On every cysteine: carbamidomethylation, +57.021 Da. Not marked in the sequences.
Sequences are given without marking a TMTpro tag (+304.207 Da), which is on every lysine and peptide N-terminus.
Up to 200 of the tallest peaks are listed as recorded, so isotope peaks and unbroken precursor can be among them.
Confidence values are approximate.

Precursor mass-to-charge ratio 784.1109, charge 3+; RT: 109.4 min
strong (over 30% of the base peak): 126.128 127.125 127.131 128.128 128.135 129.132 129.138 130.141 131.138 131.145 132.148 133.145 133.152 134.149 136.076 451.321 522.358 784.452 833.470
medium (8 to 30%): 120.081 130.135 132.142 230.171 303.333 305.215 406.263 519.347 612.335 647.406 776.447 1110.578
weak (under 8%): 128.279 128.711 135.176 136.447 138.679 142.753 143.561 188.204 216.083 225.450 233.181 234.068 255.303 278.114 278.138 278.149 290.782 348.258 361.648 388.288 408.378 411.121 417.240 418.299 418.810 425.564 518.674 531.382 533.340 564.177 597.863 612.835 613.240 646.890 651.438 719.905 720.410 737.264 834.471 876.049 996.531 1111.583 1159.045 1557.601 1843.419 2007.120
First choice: TLQEGYNLLFSESLK (0.99)
Modifications: only the fixed ones
Molecular formula: C95[13C]14H174N20[15N]4O32
Bond coverage: 9 of 14
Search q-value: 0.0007
Species: Rattus norvegicus
Precursor neutral mass: 2349.311 Da
Order not shown by the fragments: L8-E12, S13-L14
Peak identities:
120.081,imm F
126.128,reporter
127.125,reporter
127.131,reporter
128.128,reporter
128.135,reporter
129.132,reporter
129.138,reporter
130.135,reporter
130.141,reporter
131.138,reporter
131.145,reporter
132.142,reporter
132.148,reporter
133.145,reporter
133.152,reporter
134.149,reporter
136.076,imm Y
278.114,int(YN)
305.215,tag ion
406.263,b(1)
451.321,y(1)
519.347,b(2)
647.406,b(3)
651.438,y(3)
776.447,b(4)
833.470,b(5)
834.471,b(5) 13C
996.531,b(6)
1110.578,b(7)
1111.583,b(7) 13C

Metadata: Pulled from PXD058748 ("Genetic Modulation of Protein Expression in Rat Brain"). The sample derives from Rattus norvegicus. The sample: material: whole brain. Protease for the digest: trypsin. Mass spectrometer Orbitrap Fusion, fragmentation HCD.